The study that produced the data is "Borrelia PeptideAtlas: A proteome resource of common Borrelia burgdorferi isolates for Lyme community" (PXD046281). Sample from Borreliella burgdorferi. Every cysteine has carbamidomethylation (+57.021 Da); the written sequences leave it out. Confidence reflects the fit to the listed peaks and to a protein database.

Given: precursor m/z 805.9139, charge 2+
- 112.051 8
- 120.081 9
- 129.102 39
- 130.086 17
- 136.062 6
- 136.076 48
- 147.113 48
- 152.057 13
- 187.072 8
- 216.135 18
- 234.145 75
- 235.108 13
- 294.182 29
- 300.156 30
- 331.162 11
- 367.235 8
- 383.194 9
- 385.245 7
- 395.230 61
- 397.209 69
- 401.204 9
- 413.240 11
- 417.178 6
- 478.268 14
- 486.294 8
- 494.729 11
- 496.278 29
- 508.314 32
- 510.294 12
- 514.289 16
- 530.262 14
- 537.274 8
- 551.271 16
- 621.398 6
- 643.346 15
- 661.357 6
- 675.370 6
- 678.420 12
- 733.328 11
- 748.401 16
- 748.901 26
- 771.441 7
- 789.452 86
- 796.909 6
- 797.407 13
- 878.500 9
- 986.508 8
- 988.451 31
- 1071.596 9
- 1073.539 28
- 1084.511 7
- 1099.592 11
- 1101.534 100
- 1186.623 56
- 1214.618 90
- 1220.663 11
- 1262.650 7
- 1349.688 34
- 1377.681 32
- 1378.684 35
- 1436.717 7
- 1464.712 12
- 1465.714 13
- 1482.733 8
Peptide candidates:
1) N[+0.9840]FQGERPSALIYSK [likely]
2) NFQ[+0.9840]GERPSALIYSK [unlikely]
Localization is not certain.
Observed mass: 1609.813 Da
Peaks accounted for (best match):
mz,ion
120.081,Imm-F
129.102,y1-H2O+
130.086,y1-NH3+
136.076,Imm-Y
147.113,y1+
187.072,GE internal
216.135,y2-H2O+
234.145,y2+
235.108,a2+
385.245,SALI internal
397.209,y3+
494.729,b9++
510.294,y4+
551.271,b10++
733.328,b6+
748.401,y13++
748.901,y13++ M+1
796.909,parent-H2O++
797.407,parent-NH3++
878.500,y8+
988.451,b9+
1073.539,a10+
1084.511,b10-NH3+
1101.534,b10+
1186.623,a11+
1214.618,b11+
1220.663,y11+
1349.688,a12+
1377.681,b12+
1378.684,b12+ M+1
1436.717,a13+
1464.712,b13+
1465.714,b13+ M+1